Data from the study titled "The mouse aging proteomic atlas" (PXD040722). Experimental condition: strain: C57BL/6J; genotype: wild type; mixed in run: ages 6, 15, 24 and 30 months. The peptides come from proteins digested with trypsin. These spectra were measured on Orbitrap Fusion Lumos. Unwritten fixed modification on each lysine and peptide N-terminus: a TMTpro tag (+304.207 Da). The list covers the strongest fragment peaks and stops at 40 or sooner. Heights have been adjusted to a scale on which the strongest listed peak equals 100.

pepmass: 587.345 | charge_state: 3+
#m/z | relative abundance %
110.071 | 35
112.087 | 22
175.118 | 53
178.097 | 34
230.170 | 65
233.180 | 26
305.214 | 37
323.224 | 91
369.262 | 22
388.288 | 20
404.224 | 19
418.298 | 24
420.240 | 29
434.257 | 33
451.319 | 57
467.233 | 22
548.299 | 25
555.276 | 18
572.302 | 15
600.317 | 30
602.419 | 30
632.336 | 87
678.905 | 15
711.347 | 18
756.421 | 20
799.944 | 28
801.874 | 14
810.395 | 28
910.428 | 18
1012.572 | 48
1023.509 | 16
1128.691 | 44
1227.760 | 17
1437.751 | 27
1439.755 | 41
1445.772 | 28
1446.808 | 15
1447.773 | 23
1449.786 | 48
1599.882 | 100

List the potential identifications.
- KIYDVEQTR (confidence 99%)

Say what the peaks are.
175.118 y1, 404.224 y3, 632.336 y5, 910.428 y7, 1023.509 y8, 369.262 b1++, 1128.691 b4, 1227.760 b5, 678.905 b6++, 112.087 R-NH3 immonium, 305.214 whole tag

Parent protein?
Ras GTPase-activating-like protein IQGAP2 (Iqgap2, Q3UQ44), residues 91 to 99.